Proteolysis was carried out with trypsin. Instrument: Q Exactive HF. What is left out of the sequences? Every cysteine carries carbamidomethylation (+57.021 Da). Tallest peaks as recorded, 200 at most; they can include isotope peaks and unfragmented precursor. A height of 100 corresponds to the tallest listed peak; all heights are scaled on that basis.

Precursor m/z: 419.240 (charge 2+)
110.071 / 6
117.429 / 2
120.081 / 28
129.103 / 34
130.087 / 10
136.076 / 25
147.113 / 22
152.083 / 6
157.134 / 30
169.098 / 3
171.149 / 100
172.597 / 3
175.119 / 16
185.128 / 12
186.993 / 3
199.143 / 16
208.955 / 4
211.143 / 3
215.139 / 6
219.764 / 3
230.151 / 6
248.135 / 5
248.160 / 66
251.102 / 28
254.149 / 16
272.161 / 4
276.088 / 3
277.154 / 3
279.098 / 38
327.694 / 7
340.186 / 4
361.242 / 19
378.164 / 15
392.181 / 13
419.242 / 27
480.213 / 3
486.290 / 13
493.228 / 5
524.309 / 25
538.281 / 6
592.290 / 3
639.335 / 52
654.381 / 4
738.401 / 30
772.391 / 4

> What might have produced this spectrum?
VVDYLTK
Chance of being right: 99%
Alternatives: nothing close

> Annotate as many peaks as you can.
129.103 = y(1)-H2O, 130.087 = y(1)-NH3, 136.076 = Y immonium, 147.113 = y(1), 171.149 = a(2), 199.143 = b(2), 215.139 = internal-LT, 230.151 = y(2)-H2O, 248.160 = y(2), 251.102 = internal-DY-CO, 254.149 = y(4)-NH3++, 277.154 = internal-YL, 279.098 = internal-DY, 361.242 = y(3), 378.164 = internal-VDY, 392.181 = internal-DYL, 419.242 = precursor++, 493.228 = internal-DYLT, 524.309 = y(4), 639.335 = y(5), 738.401 = y(6)